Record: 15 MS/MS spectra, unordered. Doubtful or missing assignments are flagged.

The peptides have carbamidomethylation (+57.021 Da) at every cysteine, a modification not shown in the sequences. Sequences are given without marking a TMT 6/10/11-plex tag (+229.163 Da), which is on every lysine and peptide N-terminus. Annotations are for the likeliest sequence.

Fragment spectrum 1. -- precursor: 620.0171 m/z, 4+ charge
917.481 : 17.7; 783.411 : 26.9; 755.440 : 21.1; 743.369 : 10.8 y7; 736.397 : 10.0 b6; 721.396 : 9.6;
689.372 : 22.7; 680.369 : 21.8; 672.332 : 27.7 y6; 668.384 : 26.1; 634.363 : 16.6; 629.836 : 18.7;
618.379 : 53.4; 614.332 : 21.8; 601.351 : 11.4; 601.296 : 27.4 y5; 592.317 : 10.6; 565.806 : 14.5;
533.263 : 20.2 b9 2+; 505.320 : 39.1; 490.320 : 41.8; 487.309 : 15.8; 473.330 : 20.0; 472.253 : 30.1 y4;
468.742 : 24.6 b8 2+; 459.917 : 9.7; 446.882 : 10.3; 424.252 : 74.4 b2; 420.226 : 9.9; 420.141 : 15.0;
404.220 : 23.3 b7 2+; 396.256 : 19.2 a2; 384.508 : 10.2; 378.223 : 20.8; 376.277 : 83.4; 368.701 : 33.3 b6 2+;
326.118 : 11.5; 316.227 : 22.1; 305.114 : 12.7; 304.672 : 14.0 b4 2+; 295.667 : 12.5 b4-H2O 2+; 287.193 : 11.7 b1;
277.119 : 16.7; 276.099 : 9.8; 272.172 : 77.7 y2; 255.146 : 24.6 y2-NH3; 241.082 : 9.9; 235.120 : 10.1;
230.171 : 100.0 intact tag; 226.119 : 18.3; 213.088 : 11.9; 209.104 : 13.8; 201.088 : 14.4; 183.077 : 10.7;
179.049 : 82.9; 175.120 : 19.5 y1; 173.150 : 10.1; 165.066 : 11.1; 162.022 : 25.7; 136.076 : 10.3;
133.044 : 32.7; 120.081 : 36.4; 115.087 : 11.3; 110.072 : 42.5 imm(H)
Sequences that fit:
- GHPSAGAEEEGGSDGS[Phospho]AAEAEPR | 0.70
- GHPSAGAEEEGGS[Phospho]DGSAAEAEPR | 0.30
Same sequence; the site is what is uncertain.
From protein: Eukaryotic translation initiation factor 3 subunit B (Eif3b, Q8JZQ9)

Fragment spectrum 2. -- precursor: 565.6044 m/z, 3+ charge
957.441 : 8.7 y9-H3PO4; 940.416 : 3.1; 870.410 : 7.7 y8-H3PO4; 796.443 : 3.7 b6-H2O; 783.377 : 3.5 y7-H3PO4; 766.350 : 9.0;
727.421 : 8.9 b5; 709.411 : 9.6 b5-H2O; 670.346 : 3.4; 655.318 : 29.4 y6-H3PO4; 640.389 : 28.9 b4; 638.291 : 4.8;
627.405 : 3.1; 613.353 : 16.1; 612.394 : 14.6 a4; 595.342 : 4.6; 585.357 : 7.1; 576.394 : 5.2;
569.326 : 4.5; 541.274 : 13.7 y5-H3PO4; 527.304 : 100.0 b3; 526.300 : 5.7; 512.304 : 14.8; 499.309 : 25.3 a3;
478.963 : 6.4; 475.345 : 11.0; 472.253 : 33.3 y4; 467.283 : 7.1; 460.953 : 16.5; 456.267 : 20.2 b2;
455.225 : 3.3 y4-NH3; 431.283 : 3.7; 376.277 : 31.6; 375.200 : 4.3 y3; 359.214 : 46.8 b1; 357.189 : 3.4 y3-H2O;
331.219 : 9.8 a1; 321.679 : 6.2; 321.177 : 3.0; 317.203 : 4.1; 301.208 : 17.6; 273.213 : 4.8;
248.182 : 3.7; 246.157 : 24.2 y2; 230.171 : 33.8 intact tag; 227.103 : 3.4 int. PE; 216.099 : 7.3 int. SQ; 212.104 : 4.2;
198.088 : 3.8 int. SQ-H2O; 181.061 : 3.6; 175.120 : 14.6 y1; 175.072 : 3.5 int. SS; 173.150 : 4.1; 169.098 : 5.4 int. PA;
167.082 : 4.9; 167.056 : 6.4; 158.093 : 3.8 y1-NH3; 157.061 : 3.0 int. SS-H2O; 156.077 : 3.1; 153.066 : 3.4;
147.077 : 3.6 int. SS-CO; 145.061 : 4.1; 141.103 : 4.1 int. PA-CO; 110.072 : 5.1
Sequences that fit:
- EPAISSQNS[Phospho]PEAR | 0.99
Precursor error: +2.3 ppm | From protein: Transcription elongation factor A protein 1 (Tcea1, P10711)

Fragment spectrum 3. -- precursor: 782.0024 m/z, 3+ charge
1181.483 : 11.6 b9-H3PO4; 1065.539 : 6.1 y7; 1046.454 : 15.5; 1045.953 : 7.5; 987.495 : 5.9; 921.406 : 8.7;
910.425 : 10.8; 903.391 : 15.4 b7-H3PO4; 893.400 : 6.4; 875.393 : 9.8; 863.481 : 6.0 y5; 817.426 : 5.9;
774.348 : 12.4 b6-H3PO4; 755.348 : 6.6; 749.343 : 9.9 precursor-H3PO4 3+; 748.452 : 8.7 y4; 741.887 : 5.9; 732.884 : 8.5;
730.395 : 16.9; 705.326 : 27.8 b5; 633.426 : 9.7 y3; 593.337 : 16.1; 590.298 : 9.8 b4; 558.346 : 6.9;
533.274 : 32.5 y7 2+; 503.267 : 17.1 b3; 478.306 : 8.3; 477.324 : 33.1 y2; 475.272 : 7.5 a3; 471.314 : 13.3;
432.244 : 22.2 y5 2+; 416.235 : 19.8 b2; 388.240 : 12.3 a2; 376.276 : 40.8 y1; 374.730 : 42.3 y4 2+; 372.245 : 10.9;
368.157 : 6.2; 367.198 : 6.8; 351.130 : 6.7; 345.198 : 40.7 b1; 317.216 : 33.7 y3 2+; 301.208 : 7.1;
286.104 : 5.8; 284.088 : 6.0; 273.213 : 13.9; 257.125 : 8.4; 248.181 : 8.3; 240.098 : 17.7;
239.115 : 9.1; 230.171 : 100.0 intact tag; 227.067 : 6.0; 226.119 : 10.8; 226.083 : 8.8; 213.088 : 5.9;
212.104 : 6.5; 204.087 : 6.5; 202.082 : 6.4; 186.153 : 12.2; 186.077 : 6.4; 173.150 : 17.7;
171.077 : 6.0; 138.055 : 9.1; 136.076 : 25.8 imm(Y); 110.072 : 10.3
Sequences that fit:
- DASSDS[Phospho]EYDSDDDRTK | 0.95
Precursor error: +2.6 ppm | From protein: Eukaryotic translation initiation factor 5B (Eif5b, Q05D44)

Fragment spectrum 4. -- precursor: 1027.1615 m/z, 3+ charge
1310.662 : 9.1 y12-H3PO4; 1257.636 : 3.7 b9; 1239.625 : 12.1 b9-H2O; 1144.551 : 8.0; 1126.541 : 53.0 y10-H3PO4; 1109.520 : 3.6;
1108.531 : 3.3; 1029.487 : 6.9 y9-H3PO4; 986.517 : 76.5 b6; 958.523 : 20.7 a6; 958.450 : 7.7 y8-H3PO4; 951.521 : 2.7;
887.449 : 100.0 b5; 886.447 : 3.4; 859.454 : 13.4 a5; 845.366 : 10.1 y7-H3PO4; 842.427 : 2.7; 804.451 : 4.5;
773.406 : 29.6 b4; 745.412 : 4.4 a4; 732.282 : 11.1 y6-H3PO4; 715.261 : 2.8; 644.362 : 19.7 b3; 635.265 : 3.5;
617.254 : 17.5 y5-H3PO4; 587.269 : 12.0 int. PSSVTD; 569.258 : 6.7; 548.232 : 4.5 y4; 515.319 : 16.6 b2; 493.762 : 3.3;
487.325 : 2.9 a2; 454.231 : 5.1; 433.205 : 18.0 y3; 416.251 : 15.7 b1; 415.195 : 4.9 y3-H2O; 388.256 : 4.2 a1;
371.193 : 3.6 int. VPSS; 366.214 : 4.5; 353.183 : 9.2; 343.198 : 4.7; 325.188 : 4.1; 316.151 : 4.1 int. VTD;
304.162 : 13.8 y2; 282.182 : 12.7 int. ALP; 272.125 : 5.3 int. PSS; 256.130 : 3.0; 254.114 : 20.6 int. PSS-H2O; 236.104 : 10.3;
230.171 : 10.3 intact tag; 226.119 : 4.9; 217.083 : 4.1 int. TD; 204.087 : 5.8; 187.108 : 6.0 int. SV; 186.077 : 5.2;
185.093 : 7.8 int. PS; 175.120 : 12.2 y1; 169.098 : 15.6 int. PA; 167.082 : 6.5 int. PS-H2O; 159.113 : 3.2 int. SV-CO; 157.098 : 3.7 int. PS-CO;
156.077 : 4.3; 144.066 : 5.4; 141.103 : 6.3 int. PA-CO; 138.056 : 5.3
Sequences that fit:
- WVEENVPSSVTDVALPALLDS[Phospho]DEER | 0.99
Precursor error: -0.3 ppm | From protein: Transmembrane protein 87A (Tmem87a, Q8BXN9)

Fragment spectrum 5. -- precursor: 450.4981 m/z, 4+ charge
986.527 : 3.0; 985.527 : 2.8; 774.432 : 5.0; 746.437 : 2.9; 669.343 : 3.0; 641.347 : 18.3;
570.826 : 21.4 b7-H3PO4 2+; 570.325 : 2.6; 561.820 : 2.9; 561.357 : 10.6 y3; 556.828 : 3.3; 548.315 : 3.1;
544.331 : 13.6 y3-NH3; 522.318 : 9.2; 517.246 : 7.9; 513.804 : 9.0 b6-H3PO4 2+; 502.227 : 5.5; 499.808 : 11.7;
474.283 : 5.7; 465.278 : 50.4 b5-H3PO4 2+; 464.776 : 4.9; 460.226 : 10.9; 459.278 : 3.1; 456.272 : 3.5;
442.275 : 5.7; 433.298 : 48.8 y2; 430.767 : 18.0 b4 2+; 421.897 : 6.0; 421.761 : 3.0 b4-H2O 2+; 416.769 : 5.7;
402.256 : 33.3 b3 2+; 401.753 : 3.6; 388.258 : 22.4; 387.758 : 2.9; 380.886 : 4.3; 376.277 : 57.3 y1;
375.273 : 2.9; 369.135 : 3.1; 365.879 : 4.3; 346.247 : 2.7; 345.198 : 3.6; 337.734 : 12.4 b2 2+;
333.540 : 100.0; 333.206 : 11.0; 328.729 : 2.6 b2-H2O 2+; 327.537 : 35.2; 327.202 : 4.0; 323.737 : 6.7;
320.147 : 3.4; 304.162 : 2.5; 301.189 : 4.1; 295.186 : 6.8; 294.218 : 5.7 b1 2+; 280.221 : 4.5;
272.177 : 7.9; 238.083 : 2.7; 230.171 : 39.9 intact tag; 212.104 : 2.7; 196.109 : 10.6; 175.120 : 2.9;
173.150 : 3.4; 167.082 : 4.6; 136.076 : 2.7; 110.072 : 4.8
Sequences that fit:
- KSEGS[Phospho]PNQGK | 0.98
Precursor error: +2.1 ppm | From protein: Ribosome-binding protein 1 (Rrbp1, Q99PL5)

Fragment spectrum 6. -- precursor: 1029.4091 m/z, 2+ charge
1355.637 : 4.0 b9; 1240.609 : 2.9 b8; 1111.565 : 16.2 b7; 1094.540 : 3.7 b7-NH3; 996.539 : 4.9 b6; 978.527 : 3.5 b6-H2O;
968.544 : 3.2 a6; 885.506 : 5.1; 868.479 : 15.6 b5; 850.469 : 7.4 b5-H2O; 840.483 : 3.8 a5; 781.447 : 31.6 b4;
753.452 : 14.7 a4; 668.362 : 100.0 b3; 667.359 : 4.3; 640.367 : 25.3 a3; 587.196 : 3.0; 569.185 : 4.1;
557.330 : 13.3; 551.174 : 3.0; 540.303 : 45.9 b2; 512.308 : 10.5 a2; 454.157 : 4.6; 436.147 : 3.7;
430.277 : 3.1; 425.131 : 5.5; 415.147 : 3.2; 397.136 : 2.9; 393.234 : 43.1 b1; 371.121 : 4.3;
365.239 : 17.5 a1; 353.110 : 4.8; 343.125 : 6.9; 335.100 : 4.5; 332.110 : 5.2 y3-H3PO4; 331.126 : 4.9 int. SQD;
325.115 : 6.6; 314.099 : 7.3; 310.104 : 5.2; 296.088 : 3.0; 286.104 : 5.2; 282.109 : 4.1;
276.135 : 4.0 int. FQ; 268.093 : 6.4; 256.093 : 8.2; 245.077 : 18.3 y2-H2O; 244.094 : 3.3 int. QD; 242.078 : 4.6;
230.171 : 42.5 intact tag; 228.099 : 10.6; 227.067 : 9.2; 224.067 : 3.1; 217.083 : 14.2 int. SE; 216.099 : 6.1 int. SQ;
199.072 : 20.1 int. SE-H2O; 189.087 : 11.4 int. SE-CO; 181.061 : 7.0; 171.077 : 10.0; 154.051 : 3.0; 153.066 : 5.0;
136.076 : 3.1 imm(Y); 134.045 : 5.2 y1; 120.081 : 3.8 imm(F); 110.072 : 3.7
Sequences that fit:
- YFQISQDEDGSES[Phospho]ED | 0.55
- YFQISQDEDGS[Phospho]ESED | 0.45
Same sequence; the site is what is uncertain.
From protein: Ribosomal protein eL22-like 1 (Rpl22l1, Q9D7S7)

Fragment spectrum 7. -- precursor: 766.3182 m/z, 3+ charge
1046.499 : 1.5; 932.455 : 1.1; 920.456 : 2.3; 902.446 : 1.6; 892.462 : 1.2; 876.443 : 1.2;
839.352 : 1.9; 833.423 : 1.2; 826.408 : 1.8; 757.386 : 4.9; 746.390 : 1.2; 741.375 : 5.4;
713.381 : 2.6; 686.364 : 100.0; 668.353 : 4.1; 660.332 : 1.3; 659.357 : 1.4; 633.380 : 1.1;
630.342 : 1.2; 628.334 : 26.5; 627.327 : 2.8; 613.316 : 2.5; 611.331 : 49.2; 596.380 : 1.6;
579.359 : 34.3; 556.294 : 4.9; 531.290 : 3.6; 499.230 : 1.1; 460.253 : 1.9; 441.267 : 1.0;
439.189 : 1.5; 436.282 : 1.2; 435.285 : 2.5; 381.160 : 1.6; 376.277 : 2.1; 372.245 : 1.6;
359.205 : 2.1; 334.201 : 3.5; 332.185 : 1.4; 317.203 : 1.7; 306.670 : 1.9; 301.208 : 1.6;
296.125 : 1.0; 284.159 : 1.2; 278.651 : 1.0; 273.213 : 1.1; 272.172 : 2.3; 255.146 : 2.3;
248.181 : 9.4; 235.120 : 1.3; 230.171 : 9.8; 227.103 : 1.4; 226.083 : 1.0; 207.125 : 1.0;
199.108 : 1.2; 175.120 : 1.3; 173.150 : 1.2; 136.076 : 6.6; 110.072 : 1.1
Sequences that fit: unidentified

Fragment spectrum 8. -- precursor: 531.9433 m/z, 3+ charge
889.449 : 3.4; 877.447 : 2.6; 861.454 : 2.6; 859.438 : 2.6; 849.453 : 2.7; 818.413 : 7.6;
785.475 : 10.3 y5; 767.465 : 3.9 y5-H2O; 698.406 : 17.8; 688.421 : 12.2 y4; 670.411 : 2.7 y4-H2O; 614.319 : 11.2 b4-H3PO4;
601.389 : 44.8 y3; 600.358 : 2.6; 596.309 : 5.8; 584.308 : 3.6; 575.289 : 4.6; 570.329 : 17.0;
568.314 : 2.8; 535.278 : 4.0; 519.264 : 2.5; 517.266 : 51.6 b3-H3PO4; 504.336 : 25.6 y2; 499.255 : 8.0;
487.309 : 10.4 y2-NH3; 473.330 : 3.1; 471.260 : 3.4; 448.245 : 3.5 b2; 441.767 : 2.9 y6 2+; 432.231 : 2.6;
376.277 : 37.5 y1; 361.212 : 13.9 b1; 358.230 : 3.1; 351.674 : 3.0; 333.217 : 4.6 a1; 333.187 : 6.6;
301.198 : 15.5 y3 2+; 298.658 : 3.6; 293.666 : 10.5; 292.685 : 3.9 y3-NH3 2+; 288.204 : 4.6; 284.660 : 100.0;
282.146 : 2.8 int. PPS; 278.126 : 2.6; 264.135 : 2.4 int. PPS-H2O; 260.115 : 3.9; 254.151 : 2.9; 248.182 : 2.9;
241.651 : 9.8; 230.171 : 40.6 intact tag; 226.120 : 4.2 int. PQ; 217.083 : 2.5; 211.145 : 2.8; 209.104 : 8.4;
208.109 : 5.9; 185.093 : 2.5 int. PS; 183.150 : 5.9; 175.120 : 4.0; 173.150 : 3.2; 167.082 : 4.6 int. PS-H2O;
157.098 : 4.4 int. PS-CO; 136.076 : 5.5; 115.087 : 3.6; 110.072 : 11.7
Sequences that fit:
- MSS[Phospho]PPPSPQK | 0.98
Precursor error: +2.6 ppm | From protein: Fibronectin type-III domain-containing protein 3A (Fndc3a, Q8BX90)

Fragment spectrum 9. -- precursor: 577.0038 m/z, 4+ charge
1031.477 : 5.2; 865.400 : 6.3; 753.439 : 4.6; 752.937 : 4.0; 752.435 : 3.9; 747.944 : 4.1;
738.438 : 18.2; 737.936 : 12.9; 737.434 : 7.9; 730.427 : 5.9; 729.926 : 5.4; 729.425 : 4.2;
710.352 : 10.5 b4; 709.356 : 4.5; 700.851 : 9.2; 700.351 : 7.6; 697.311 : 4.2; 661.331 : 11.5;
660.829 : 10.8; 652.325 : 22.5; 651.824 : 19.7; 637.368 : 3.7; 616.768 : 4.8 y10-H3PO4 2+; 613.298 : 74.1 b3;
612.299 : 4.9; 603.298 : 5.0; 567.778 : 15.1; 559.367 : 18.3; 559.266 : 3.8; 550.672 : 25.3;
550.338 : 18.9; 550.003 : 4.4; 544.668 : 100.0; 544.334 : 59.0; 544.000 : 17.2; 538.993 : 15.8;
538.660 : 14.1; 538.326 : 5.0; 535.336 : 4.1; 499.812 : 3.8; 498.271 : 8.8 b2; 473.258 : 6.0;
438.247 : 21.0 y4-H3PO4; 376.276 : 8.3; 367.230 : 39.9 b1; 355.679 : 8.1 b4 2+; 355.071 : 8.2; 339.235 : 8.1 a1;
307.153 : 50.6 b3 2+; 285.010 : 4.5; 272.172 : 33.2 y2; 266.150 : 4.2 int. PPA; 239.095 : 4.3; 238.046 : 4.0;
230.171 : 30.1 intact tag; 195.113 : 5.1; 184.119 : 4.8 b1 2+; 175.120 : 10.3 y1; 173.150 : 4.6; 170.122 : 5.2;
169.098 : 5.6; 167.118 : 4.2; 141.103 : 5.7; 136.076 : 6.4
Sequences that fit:
- HMDPPPAPMQDRS[Phospho]PS[Phospho]PR | 0.99
Precursor error: +3.3 ppm | From protein: Microtubule-associated protein 1B (Map1b, P14873)

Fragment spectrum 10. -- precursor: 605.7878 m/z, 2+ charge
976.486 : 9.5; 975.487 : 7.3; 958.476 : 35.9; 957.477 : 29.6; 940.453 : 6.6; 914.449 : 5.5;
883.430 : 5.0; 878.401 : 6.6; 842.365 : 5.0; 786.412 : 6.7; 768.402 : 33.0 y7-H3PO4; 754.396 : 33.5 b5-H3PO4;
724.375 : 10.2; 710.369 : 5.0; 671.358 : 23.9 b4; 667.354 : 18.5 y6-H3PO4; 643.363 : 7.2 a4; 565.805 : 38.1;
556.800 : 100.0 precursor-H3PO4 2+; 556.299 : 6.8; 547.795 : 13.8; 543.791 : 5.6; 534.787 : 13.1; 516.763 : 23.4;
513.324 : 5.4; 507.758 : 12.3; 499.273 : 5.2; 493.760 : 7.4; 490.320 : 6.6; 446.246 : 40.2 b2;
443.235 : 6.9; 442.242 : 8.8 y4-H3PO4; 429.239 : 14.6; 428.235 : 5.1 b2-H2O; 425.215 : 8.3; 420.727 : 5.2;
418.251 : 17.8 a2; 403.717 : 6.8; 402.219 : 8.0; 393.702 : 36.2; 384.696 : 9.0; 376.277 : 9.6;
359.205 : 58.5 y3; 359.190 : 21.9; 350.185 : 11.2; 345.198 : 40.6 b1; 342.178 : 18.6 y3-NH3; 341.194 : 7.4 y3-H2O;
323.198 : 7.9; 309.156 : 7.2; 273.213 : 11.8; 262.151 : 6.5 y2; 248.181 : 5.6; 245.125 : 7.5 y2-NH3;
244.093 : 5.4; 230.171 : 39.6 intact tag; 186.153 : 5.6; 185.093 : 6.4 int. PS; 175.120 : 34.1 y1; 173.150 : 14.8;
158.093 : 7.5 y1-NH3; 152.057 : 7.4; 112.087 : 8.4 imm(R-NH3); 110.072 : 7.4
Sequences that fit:
- DTPQT[Phospho]PSR | 0.99
Precursor error: +1.4 ppm | From protein: Serine/arginine repetitive matrix protein 2 (Srrm2, Q8BTI8)

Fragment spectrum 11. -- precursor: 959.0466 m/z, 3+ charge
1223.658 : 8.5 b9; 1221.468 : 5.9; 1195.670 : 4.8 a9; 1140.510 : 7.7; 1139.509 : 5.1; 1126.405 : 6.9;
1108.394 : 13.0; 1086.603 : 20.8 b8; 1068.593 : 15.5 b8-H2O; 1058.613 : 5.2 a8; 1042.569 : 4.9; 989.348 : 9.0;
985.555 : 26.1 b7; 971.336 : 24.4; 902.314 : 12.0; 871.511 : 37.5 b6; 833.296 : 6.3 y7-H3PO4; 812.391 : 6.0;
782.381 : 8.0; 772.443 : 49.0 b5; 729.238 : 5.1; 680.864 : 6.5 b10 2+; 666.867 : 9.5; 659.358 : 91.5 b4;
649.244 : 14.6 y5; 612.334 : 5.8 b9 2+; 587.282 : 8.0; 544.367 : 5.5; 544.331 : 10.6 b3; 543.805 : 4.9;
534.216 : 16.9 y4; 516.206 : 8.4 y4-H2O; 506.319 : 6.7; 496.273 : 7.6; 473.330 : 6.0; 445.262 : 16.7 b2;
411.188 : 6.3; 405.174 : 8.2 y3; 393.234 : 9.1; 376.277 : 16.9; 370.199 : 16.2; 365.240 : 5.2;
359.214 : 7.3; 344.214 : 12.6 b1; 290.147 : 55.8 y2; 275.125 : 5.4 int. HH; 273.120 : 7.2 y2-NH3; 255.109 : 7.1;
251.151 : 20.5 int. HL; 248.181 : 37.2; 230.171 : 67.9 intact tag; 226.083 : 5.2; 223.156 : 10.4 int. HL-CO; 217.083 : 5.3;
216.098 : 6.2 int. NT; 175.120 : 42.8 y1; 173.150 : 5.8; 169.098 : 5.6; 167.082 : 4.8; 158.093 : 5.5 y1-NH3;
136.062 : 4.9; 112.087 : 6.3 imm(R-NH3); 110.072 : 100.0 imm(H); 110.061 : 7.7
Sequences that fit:
- NTVDLVNTHHLHS[Phospho]S[Phospho]S[Phospho]DDEDDR | 0.99
Precursor error: +2.8 ppm | From protein: Serine/threonine-protein phosphatase 6 regulatory subunit 1 (Ppp6r1, Q7TSI3)

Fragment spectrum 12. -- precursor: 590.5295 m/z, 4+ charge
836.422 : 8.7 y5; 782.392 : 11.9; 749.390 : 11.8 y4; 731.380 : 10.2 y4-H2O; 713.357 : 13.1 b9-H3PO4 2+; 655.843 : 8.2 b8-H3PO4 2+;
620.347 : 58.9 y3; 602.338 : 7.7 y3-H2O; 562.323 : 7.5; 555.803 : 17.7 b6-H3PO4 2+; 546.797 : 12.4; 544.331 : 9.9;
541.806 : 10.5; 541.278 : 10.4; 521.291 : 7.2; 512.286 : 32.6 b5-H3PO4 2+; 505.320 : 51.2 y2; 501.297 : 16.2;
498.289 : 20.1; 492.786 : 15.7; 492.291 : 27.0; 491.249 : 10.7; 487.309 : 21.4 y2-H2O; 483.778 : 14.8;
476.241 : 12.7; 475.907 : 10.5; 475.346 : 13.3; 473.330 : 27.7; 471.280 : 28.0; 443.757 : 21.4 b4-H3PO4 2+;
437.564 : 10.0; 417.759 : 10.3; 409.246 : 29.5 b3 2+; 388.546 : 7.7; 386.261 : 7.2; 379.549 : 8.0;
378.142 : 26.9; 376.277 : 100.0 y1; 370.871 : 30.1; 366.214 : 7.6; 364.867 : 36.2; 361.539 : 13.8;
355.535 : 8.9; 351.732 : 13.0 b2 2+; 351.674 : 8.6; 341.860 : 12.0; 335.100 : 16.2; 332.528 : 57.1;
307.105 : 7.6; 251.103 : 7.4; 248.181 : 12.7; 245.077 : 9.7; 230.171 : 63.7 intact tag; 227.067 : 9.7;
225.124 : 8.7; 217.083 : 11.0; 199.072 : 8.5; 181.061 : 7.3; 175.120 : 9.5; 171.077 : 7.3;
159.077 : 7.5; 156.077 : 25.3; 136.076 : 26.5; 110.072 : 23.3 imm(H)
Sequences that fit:
- KDDS[Phospho]HSAEDSEDEK | 0.90
- KDDSHS[Phospho]AEDSEDEK | 0.10
Same sequence; the site is what is uncertain.
Precursor error: +2.4 ppm | From protein: Nuclear ubiquitous casein and cyclin-dependent kinase substrate 1 (Nucks1, Q80XU3)

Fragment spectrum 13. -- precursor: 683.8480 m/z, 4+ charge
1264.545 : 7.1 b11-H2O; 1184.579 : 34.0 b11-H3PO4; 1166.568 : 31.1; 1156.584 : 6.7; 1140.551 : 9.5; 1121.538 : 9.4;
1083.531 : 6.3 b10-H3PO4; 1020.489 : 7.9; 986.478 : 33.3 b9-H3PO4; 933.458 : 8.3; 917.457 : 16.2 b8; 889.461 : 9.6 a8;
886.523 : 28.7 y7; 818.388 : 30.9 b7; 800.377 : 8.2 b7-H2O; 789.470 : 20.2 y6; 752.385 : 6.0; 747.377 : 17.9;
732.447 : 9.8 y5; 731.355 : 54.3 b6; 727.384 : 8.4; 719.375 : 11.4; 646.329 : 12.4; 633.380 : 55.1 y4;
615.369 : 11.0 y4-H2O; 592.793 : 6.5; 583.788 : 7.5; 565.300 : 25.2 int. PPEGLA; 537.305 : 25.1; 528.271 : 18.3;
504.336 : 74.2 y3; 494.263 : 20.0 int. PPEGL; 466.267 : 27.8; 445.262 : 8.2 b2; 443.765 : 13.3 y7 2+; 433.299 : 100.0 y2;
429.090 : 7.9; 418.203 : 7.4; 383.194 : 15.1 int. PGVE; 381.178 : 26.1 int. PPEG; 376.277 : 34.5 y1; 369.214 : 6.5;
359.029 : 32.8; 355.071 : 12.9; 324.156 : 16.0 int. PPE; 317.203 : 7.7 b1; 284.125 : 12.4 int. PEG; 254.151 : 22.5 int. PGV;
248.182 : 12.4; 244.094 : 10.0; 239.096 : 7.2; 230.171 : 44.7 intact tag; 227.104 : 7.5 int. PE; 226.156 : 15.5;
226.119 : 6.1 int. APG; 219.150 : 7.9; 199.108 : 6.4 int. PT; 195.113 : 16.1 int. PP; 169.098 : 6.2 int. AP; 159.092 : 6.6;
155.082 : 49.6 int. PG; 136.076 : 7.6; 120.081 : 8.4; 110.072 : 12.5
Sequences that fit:
- SQGGGDSVS[Phospho]PTPPEGLAPGVEAGK | 0.95
- SQGGGDSVSPT[Phospho]PPEGLAPGVEAGK | 0.05
Same sequence; the site is what is uncertain.
Precursor error: +5.8 ppm | From protein: Active breakpoint cluster region-related protein (Abr, Q5SSL4)

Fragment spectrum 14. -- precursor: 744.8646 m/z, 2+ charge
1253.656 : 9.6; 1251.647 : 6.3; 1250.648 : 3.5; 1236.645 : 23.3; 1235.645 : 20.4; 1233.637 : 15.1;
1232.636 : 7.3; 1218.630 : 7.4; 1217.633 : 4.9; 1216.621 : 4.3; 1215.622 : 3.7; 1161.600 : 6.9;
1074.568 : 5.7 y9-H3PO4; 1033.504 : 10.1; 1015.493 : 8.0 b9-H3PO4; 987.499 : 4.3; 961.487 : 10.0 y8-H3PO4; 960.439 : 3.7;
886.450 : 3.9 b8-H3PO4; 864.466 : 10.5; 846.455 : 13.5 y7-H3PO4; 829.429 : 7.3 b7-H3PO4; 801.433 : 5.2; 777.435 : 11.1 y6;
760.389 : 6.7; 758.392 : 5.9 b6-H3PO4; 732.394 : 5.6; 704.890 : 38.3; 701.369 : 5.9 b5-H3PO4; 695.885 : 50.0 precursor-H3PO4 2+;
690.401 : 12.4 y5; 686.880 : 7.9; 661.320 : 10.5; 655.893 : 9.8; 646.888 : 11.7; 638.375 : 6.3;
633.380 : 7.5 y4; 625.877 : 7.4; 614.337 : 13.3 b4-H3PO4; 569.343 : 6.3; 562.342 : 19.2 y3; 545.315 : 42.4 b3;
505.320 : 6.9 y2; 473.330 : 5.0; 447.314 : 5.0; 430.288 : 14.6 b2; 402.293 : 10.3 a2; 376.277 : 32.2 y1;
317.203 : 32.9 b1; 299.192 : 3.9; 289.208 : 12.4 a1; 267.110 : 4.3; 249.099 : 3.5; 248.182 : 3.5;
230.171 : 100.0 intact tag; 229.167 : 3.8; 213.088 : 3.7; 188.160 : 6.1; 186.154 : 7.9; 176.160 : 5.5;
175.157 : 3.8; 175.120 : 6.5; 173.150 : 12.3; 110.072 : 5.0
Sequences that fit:
- SLDS[Phospho]SGAGEK | 0.85
- SLDSS[Phospho]GAGEK | 0.05
Same sequence; the site is what is uncertain.
Precursor error: -8.6 ppm | From protein: Bcl-2-like protein 13 (Bcl2l13, P59017)

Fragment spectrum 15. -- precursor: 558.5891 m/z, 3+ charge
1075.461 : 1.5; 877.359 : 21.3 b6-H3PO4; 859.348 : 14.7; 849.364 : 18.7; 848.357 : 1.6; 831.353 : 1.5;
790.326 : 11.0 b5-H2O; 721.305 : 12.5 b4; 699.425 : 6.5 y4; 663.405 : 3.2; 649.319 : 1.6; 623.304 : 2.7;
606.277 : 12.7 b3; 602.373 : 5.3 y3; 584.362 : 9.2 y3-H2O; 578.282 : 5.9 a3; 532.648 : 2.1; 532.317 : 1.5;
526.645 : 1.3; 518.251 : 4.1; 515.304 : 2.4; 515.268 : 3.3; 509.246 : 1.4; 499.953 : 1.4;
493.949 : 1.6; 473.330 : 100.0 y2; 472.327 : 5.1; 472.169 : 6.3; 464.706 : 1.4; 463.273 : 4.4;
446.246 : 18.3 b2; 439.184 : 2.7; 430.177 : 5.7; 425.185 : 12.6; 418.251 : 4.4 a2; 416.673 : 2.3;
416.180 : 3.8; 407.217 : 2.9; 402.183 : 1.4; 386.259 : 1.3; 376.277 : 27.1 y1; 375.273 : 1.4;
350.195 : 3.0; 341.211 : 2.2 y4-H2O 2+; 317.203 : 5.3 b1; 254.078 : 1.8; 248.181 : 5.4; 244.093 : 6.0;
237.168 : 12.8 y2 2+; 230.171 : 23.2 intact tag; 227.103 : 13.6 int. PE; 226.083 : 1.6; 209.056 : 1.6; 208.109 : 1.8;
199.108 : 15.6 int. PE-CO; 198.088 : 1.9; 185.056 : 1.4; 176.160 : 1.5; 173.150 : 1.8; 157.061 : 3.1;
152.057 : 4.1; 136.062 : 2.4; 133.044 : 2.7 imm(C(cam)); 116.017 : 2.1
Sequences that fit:
- SECDSS[Phospho]PEPK | 0.60
- SECDS[Phospho]SPEPK | 0.40
Same sequence; the site is what is uncertain.
From protein: Serine/arginine repetitive matrix protein 2 (Srrm2, Q8BTI8)

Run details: In terms of species, the sample is from Mus musculus. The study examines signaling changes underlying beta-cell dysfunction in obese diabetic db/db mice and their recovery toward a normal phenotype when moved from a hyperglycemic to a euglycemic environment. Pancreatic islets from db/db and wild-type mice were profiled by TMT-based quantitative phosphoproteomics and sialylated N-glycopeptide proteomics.